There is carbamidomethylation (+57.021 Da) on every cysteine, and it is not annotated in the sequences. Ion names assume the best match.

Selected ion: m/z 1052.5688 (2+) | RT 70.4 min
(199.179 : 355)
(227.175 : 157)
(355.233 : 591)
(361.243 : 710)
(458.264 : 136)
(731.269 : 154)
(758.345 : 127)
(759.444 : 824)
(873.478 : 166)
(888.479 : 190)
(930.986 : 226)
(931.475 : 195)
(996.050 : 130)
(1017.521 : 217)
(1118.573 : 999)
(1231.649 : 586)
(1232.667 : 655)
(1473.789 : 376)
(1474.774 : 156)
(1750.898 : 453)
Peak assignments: a2 = 199.179 | b2 = 227.175 | b3 = 355.233 | y3 = 361.243 | y7 = 759.444 | b6 = 873.478 | y8 = 888.479 | y15-NH3++ = 930.986 | y9 = 1017.521 | y10 = 1118.573 | y11 = 1231.649 | y12 = 1473.789
Call: LIQFEK[GG]ITEEPMGITLK (prob. 99%)
Modifications: a diglycine remnant of ubiquitin on K6 | Chemical formula: C95H158N22O29S | Mass error: -2.6 ppm | Explained intensity: 73% | Cleavages seen: 9 of 16 | Measured neutral mass: 2103.123 Da | Residues the ladder does not order: F4-E5, P11-I14, T15-K17

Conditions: Sample species: Mus musculus. Conditions of this sample: material: macrophages; treatment: lipopolysaccharide; extract: K-ε-GG ubiquitin remnant peptide enrichment. Enzyme used for proteolysis: trypsin. Acquisition: HCD on Q Exactive.